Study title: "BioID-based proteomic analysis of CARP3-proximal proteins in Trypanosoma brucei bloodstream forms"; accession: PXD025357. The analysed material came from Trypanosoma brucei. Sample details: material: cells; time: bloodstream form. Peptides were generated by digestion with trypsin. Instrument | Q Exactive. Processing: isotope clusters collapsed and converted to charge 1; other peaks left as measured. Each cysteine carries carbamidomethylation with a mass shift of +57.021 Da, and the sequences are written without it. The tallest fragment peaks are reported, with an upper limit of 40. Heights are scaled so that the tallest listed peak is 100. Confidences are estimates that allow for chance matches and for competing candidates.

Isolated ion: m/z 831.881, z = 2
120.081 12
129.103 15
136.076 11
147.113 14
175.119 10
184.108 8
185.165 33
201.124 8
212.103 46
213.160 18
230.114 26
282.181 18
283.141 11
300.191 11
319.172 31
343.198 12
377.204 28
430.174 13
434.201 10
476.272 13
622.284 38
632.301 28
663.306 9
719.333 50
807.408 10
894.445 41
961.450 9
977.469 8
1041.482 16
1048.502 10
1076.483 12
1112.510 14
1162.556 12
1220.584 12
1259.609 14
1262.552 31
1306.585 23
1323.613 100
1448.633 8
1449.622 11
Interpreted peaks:
y1	147.11
y3	377.20
y4	476.27
y7	807.41
y8	894.45
y9	1041.48
y10	1112.51
y12	1323.61
b6	622.28
y1-H2O	129.10
y11-CH4SO	1162.56
y12-CH4SO	1259.61
y12-NH3	1306.59
internal PNA	283.14
internal PNAM(ox)	430.17
What it could be:
  (pyro)-QDLPNAM(ox)STTEVTEK	secure, 99%
PTMs: cyclisation to pyroglutamate on the N-terminus and oxidation on M7; Matched intensity: 45%; Backbone bonds with an ion: 8 of 14